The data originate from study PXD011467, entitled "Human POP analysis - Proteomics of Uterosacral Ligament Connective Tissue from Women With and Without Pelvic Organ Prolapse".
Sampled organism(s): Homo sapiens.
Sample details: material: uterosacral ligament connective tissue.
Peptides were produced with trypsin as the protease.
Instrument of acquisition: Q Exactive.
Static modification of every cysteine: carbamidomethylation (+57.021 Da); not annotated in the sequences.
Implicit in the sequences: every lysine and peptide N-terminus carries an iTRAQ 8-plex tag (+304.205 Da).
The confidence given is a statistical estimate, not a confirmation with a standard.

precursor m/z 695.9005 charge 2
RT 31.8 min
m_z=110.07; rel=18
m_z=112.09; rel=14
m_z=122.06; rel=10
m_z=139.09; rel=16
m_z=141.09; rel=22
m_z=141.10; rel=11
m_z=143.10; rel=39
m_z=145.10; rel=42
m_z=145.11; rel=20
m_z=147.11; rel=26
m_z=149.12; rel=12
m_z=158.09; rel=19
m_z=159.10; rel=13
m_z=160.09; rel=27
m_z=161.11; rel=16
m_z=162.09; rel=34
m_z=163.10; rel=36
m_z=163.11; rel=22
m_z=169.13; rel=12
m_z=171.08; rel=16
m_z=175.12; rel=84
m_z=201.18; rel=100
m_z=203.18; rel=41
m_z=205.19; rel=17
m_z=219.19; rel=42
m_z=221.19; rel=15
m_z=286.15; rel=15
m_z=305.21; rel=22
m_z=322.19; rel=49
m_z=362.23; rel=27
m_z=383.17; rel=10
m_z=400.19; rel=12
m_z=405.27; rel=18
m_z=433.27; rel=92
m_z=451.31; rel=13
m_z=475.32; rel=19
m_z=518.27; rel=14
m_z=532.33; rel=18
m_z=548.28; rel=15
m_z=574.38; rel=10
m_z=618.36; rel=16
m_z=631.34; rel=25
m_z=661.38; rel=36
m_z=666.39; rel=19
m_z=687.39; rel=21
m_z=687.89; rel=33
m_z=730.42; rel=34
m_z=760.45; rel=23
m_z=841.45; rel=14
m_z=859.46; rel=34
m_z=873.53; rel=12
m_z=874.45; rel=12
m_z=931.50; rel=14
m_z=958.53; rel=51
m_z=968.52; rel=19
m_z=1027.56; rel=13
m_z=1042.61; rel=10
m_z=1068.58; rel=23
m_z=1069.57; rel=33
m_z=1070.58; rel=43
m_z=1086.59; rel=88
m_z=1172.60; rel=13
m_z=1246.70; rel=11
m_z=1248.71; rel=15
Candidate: QVEVLTNQR (99%)
PTMs: only the fixed ones
Elemental formula: C52[13C]7H103N18[15N]O19
Intensity explained: 35%
Bonds covered: 6 of 8
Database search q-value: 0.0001
Taxon: Homo sapiens
Measured neutral mass: 1389.786 Da
Stretches of unproven order: T6-Q8
Peak assignments: 112.09 [imm(R-NH3)], 158.09 [y1-NH3], 175.12 [y1], 286.15 [y2-NH3], 305.21 [tag ion], 400.19 [y3-NH3], 405.27 [a1], 433.27 [b1], 518.27 [y4], 532.33 [b2], 631.34 [y5], 661.38 [b3], 687.39 [precursor-NH3++], 687.89 [precursor-NH3++ iso1], 730.42 [y6], 760.45 [b4], 841.45 [y7-H2O], 859.46 [y7], 873.53 [b5], 958.53 [y8]